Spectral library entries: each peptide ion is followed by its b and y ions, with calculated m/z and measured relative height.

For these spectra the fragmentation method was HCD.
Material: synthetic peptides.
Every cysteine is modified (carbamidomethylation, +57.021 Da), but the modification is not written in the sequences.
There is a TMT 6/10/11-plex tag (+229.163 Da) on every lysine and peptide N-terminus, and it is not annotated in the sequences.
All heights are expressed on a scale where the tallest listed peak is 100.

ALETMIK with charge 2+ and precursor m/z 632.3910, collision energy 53
Mz 301.2073 | i 100 | ion b1;
Mz 543.3340 | i 41 | ion b3;
Mz 414.2914 | i 33 | ion b2;
Mz 376.2757 | i 27 | ion y1;
Mz 644.3817 | i 17 | ion b4;
Mz 489.3598 | i 7 | ion y2;
Mz 620.4003 | i 2 | ion y3;
Mz 775.4221 | i 2 | ion b5;
Mz 721.4479 | i 1 | ion y4

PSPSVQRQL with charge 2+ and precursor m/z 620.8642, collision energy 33
Mz 491.2876 | i 100 | ion b7++;
Mz 697.4082 | i 60 | ion b5;
Mz 414.2550 | i 54 | ion b2;
Mz 827.4734 | i 50 | ion y7;
Mz 555.3169 | i 44 | ion b8++;
Mz 825.4668 | i 28 | ion b6;
Mz 598.3398 | i 26 | ion b4;
Mz 914.5054 | i 24 | ion y8;
Mz 416.2616 | i 8 | ion y3;
Mz 544.3202 | i 8 | ion y4;
Mz 260.1605 | i 7 | ion y2;
Mz 132.1019 | i 5 | ion y1

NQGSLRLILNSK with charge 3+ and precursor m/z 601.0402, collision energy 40
Mz 690.4348 | i 100 | ion y4;
Mz 577.3507 | i 96 | ion y3;
Mz 616.3252 | i 70 | ion b4;
Mz 463.3078 | i 61 | ion y2;
Mz 443.2588 | i 52 | ion b6++;
Mz 803.5188 | i 52 | ion y5;
Mz 376.2757 | i 48 | ion y1;
Mz 344.2131 | i 39 | ion b1;
Mz 916.6029 | i 30 | ion y6;
Mz 472.2717 | i 26 | ion b2;
Mz 529.2932 | i 22 | ion b3;
Mz 665.4244 | i 22 | ion y10++;
Mz 669.9064 | i 22 | ion b10++;
Mz 556.3429 | i 17 | ion b8++;
Mz 499.8009 | i 13 | ion b7++;
Mz 713.4224 | i 13 | ion b11++;
Mz 536.8557 | i 9 | ion y7++;
Mz 612.8849 | i 9 | ion b9++;
Mz 1111.6785 | i 9 | ion b8;
Mz 593.3976 | i 4 | ion y8++;
Mz 1224.7626 | i 4 | ion b9